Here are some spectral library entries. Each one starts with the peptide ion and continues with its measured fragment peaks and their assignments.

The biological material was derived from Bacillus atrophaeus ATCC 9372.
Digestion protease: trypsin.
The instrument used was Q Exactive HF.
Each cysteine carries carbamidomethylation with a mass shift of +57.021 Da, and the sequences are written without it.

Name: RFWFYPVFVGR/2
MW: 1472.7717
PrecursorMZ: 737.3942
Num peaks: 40
110.072 4
112.087 8 Imm-R-17
115.087 5
120.081 24 Imm-F
129.102 11
136.076 10 Imm-Y
140.081 4
143.117 4
157.109 18 y1-18
158.092 7 y1-17
159.091 5 Imm-W
171.113 5
175.118 26 y1
184.416 4
215.113 8 y2-17
232.140 5 y2
259.156 9
272.172 9
287.149 7 b2-17
314.182 6 y3-17
449.224 7 b6^2
462.259 5 a3
637.326 5 b4
674.399 15 y6
728.384 9 precursor-18^2
728.879 100 precursor-17^2
772.386 4
800.389 18 b5
837.457 8 y7
884.994 10
968.511 5 a7
984.525 11 y8
996.510 18 b7
1143.574 16 b8
1170.606 19 y9
1214.644 5 a9
1242.642 7 b9
1299.672 11 b10
1317.681 26 y10
1414.714 9
Confidence: near certain, 99%

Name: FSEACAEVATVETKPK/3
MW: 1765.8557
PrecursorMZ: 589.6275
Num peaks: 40
129.102 61 y1-18
133.043 16 Imm-C(cam)
162.091 22
173.128 15 int. TV-28
175.118 20
201.087 14 int. EA
201.123 17 int. TV
207.112 73 a2
217.079 15 int. SE
230.149 25 int. TK
232.074 23 int. AC
235.107 28 b2
244.166 42 y2
288.119 19 int. SEA
343.106 24 int. EAC-18
346.139 15 b3-18
361.117 33 int. EAC
372.261 13 y3
432.152 13 int. EACA
473.307 27 y4
582.973 39
602.352 60 y5
648.234 15 b6-18
666.846 20 y12^2
698.359 14
701.420 35 y6
702.368 15 y13^2
702.864 17 y13^2+i
726.370 12
726.874 49
766.892 14 y14^2
777.282 13 b7-18
783.423 17
795.293 30 b7
802.471 64 y7
810.400 16 y15^2
873.502 100 y8
972.570 41 y9
1101.603 26 y10
1172.641 19 y11
Confidence: near certain, 99%

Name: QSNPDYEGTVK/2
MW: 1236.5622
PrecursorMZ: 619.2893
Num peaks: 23
87.056 14 Imm-N
92.987 11
129.102 44 y1-18
147.113 24 y1
175.118 14
186.238 13
216.097 18 b2
234.768 11
295.101 16
341.180 13
359.191 100
404.250 15 y4
454.722 42 y8^2
528.890 11
610.284 31 precursor-18^2
679.940 12
696.361 17 y6
816.320 12 b7-18
908.433 48 y8
925.481 13
995.551 18
1000.860 13
1069.700 14
Confidence: near certain, 99%

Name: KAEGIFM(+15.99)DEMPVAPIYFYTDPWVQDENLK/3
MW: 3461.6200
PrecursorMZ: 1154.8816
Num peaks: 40
268.165 13 int. PVA
283.143 10 int. YF-28
284.139 8 int. PW
311.138 9 int. YF
374.202 17
493.279 6
499.290 6 b5
503.284 7 y4
521.274 8 int. PIYF
564.785 10 y9^2
618.306 12 y5
684.336 5 int. PIYFY
718.325 6 b13^2
728.353 5 y6-18
729.345 8 y6-17
746.366 23 y6
766.852 7 b14^2
845.435 17 y7
900.410 9 y14-18^2
1029.500 5
1031.517 8 y8
1037.459 7 b9
1104.499 6 b10-64
1105.520 4
1111.549 7 y9-17
1128.565 100 y9
1144.549 8
1168.500 32 b10
1243.591 27 y10
1344.639 29 y11
1364.618 16 b12
1371.658 12 b13-64
1420.648 5
1435.655 44 b13
1507.703 22 y12
1645.805 8 b15
1646.783 7
1654.773 16 y13
1817.846 8 y14
2027.956 7 y16
Confidence: very likely, 95%